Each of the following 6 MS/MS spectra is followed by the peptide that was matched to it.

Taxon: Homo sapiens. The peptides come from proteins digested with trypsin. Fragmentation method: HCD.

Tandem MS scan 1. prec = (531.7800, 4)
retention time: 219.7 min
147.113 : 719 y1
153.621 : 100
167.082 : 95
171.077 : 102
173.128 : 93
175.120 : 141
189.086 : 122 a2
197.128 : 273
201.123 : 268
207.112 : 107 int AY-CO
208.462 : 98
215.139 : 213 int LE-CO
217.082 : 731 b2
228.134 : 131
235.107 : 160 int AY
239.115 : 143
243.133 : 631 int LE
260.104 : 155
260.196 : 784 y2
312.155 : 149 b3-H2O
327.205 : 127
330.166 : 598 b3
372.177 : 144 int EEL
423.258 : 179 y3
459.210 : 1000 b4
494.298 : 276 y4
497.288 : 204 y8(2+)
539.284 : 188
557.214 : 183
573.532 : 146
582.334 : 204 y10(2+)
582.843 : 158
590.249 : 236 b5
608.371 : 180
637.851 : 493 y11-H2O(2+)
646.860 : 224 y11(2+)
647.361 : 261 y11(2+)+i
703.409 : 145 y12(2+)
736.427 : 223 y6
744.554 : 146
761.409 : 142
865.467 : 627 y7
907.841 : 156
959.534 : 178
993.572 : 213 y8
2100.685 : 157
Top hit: TDLEMQIEGLKEELAYLK selected as M+1 [90%]

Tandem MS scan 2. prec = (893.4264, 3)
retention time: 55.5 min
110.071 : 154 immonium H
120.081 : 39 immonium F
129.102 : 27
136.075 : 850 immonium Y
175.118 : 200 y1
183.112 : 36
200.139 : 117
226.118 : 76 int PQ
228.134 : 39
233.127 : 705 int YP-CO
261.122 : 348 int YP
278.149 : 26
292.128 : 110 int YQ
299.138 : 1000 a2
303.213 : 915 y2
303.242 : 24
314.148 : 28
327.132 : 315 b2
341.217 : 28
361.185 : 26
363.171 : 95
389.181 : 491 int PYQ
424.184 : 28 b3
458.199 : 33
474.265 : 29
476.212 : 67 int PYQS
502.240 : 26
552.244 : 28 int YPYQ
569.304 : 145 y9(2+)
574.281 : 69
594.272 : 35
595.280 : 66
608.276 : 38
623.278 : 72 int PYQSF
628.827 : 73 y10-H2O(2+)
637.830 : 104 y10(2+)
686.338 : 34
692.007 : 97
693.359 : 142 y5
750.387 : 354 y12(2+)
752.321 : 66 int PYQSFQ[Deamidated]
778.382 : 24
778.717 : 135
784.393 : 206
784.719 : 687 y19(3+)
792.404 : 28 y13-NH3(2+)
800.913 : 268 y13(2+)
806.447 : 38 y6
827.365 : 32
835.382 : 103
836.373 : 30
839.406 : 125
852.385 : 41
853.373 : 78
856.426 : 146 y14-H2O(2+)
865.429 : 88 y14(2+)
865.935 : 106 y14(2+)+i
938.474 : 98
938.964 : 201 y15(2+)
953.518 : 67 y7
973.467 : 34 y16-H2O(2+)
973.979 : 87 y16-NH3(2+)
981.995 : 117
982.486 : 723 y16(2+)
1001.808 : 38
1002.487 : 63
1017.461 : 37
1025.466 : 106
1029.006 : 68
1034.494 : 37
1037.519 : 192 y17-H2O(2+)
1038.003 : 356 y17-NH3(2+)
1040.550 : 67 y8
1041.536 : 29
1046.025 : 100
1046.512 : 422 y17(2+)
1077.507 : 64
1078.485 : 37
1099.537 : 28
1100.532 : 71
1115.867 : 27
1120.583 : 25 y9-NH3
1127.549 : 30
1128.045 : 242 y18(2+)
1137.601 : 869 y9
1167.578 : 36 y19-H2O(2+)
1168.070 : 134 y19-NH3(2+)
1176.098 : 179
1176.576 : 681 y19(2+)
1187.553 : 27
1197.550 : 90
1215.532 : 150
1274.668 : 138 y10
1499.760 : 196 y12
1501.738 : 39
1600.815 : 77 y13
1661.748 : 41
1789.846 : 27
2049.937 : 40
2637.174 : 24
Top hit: YYPYQSFQ[Deamidated]TPQHPSFLFQDKR [98%]

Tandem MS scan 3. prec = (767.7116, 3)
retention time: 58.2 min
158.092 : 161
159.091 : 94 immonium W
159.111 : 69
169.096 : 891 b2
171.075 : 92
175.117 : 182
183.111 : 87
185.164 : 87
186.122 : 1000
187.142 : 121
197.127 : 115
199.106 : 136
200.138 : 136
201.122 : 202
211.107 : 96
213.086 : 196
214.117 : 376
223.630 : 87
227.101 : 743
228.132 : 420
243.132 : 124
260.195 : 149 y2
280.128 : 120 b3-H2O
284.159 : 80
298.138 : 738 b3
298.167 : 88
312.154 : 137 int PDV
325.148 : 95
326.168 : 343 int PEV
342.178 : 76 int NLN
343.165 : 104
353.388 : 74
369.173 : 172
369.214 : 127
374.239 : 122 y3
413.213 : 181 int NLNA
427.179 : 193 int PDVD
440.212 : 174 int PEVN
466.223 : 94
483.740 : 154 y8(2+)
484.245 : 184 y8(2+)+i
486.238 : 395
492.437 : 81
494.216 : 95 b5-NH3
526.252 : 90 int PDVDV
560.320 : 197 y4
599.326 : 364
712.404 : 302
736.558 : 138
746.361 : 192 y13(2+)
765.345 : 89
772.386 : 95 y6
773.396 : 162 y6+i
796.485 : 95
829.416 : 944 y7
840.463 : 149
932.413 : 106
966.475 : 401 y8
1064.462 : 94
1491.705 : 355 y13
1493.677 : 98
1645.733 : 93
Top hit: APEVNLNAPDVDVHGPDWNLK selected as M+1 [85%]

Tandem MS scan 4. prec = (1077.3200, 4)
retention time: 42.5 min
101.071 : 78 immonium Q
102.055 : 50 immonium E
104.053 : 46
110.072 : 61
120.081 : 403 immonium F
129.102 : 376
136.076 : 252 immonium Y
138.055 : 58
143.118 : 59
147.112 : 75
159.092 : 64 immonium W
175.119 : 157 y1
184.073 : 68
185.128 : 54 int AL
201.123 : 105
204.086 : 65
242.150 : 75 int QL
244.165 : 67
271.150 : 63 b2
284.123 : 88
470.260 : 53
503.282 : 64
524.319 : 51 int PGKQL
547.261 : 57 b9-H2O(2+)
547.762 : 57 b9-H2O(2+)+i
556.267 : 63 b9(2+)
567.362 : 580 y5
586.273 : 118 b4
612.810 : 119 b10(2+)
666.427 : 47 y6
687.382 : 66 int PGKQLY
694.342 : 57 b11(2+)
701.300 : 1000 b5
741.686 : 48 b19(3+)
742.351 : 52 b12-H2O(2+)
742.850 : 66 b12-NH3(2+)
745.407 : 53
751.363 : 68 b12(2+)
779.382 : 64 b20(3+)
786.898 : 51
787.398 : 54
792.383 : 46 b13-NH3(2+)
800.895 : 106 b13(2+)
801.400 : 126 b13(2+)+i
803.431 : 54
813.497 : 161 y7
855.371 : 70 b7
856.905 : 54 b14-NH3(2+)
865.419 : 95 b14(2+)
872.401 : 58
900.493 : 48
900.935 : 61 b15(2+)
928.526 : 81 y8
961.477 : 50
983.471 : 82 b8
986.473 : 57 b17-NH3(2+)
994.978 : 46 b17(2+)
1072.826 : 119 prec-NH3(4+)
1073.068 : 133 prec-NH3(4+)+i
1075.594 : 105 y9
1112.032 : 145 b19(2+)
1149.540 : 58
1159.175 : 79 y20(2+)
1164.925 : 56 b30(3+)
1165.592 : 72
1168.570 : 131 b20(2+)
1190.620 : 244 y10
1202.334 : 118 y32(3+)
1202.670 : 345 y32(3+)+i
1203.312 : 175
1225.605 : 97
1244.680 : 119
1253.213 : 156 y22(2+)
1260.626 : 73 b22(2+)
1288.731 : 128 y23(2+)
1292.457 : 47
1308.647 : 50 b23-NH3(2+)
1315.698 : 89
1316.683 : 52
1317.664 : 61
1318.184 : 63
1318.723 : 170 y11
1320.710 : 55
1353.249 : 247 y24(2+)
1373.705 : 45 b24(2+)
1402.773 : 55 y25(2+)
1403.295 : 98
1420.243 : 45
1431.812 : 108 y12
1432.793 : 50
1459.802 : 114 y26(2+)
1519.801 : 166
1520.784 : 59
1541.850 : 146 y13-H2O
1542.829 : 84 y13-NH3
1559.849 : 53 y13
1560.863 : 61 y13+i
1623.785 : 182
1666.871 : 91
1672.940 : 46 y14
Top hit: NRWEDPGKQLYNVEATSYALLALLQLKDFDFVPPVVR selected as M+1 [90%]

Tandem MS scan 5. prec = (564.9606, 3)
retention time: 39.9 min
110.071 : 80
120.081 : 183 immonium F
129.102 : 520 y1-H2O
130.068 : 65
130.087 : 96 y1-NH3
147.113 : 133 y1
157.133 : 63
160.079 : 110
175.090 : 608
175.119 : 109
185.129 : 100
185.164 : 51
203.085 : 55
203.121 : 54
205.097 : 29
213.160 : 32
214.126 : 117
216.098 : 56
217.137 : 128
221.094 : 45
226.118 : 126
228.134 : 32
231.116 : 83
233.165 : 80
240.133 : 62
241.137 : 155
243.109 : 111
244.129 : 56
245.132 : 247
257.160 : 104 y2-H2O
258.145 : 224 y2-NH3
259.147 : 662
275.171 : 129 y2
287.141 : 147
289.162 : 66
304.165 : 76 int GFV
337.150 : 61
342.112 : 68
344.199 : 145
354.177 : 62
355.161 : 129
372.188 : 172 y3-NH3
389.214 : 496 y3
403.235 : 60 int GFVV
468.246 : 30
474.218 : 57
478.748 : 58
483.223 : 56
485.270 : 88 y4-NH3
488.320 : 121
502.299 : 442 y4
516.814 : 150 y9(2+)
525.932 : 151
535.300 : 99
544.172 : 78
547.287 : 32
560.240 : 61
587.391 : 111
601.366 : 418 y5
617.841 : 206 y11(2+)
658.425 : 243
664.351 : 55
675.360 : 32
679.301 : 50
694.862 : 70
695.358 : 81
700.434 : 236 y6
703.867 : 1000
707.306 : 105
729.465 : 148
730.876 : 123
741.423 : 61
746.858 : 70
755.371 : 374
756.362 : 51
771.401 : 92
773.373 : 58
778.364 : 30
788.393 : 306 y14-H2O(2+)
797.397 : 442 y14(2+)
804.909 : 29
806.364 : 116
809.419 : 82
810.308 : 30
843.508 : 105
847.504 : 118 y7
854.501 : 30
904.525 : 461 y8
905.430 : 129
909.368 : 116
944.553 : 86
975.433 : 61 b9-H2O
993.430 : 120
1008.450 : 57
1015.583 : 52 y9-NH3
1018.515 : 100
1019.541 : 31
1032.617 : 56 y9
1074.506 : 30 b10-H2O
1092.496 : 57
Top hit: VC[Carbamidomethyl]AQSN[Deamidated]KGFVVINQK [95%]

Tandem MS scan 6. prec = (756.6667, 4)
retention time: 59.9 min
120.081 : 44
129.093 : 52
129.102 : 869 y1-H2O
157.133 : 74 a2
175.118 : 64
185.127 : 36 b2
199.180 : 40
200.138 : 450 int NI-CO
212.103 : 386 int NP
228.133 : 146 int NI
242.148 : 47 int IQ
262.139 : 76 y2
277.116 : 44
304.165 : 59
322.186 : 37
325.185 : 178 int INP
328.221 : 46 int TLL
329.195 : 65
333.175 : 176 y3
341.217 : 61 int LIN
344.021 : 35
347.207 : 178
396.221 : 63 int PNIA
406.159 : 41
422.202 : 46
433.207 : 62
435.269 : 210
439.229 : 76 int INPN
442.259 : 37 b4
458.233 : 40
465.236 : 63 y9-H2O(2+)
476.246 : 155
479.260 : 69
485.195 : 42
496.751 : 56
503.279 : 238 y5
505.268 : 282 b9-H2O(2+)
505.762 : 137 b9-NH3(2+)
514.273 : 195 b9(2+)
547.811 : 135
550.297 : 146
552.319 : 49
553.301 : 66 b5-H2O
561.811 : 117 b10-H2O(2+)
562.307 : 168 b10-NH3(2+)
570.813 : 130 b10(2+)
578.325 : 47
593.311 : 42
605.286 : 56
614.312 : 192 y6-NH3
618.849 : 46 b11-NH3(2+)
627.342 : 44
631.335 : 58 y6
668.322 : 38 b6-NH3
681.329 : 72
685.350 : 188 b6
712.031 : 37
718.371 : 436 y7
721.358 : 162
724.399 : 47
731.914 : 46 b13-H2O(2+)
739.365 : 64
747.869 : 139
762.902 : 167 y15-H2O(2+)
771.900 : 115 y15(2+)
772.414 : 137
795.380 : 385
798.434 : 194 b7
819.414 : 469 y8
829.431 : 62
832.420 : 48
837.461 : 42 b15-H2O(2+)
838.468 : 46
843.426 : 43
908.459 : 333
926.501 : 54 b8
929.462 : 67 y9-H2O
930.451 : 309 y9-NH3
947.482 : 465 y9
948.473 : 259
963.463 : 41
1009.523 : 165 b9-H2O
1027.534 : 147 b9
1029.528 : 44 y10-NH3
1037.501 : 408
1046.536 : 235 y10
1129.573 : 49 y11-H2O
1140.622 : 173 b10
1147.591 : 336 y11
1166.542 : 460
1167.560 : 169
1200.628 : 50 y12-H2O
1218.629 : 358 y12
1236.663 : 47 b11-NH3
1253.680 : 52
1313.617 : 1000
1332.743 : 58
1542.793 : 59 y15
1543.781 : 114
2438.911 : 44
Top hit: ALKEENIQTLLINPNIATVQTSQGLADK selected as M+1 [85%]